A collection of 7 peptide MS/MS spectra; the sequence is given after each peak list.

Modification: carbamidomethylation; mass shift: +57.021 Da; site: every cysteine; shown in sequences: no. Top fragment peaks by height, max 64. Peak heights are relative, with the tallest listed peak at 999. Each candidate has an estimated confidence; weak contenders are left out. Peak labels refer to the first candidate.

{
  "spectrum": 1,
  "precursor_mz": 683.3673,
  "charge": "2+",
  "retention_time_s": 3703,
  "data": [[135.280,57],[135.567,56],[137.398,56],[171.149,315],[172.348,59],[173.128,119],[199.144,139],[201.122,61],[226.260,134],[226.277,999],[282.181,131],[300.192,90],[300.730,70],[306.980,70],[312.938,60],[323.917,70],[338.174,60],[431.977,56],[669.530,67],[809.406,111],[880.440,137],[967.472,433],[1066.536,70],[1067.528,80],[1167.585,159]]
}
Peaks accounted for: 171.149 = a2 | 173.128 = internal-VT-CO | 199.144 = b2 | 201.122 = internal-VT | 282.181 = b3-H2O | 300.192 = b3 | 809.406 = y7 | 880.440 = y8 | 967.472 = y9 | 1066.536 = y10 | 1167.585 = y11
Sequence: VVTVSAGYAEEIK (90%)

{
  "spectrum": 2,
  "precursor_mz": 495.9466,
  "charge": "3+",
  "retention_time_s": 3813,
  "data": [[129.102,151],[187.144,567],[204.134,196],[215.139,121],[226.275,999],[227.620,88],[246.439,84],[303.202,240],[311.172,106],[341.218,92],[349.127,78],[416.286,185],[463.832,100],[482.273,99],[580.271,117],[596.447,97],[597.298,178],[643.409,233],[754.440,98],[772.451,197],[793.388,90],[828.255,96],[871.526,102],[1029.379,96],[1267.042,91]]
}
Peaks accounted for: 129.102 = y1-H2O | 187.144 = a2 | 204.134 = y2 | 215.139 = b2 | 303.202 = y3 | 341.218 = internal-GAVI | 416.286 = y4 | 597.298 = b7-H2O | 643.409 = y7 | 754.440 = y8-H2O | 772.451 = y8 | 871.526 = y9
Sequence: TIASNAGVEGAVIVGK (90%)

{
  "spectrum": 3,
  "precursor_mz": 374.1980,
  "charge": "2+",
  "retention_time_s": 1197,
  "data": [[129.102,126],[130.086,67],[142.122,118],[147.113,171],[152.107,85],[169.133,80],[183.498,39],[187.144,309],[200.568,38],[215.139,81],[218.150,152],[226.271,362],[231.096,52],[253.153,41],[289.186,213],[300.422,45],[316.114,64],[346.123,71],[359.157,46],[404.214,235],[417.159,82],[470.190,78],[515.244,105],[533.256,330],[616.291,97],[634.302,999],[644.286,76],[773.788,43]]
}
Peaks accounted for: 129.102 = y1-H2O | 130.086 = y1-NH3 | 147.113 = y1 | 187.144 = a2 | 215.139 = b2 | 218.150 = y2 | 231.096 = internal-TE | 289.186 = y3 | 316.114 = internal-EDA | 346.123 = internal-TED | 404.214 = y4 | 417.159 = internal-TEDA | 515.244 = y5-H2O | 533.256 = y5 | 616.291 = y6-H2O | 634.302 = y6
Sequence: LTEDAAK (99%)

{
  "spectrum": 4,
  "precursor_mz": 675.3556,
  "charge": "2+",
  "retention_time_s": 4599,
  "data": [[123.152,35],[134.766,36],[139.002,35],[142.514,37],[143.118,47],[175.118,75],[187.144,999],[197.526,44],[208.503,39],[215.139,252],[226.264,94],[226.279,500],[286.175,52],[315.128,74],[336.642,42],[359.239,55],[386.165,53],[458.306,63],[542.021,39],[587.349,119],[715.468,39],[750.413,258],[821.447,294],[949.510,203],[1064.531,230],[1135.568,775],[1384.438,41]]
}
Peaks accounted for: 175.118 = y1 | 187.144 = a2 | 215.139 = b2 | 286.175 = b3 | 315.128 = internal-ADQ | 359.239 = y3 | 386.165 = internal-ADQA | 458.306 = y4 | 587.349 = y5 | 750.413 = y6 | 821.447 = y7 | 949.510 = y8 | 1064.531 = y9 | 1135.568 = y10
Sequence: TIADQAYEVALR (99%)

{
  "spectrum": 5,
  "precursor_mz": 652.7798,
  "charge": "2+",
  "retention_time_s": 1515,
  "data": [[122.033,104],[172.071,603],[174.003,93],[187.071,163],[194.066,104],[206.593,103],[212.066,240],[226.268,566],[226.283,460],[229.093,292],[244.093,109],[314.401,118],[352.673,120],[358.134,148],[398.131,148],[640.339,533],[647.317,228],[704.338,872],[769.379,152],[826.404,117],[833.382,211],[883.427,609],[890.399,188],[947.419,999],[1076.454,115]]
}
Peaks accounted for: 172.071 = b2 | 187.071 = internal-GE | 212.066 = b3-NH3 | 229.093 = b3 | 244.093 = internal-GGE | 352.673 = y6++ | 358.134 = b4 | 398.131 = b5-NH3 | 640.339 = y6-CH4SO | 647.317 = y5 | 704.338 = y6 | 769.379 = y7-CH4SO | 826.404 = y8-CH4SO | 833.382 = y7 | 883.427 = y9-CH4SO | 890.399 = y8 | 947.419 = y9 | 1076.454 = y10
Sequence: NGGEGGEGPVM[Oxidation]ER (99%)

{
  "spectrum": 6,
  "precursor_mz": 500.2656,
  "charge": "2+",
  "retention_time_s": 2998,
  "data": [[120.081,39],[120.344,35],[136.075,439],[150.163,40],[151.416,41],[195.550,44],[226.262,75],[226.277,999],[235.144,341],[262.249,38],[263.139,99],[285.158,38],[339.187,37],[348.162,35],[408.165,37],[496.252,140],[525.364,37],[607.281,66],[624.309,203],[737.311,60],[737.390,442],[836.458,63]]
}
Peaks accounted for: 136.075 = immonium Y | 235.144 = a2 | 263.139 = b2 | 496.252 = y4 | 607.281 = y5-NH3 | 624.309 = y5 | 737.390 = y6 | 836.458 = y7
Sequence: YVLQTYGR (99%)

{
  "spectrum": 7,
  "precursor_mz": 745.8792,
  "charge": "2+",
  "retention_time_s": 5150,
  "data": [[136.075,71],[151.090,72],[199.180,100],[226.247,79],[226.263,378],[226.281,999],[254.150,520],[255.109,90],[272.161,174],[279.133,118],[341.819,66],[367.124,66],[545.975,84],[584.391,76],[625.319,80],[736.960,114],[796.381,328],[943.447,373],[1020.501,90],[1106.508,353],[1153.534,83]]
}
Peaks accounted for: 136.075 = immonium Y | 254.150 = b3-H2O | 272.161 = b3 | 625.319 = y5 | 796.381 = y7 | 943.447 = y8 | 1106.508 = y9
Sequence: GTIIYFGNTFETK (90%)

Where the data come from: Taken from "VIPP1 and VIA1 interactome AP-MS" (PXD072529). Organisms in this study: Synechocystis sp. PCC 6803 and Chlamydomonas reinhardtii. Recorded for this sample: extract: co-immunoprecipitation eluate, in-gel trypsin digest. Protein digestion was performed with trypsin. Ions fragmented via HCD.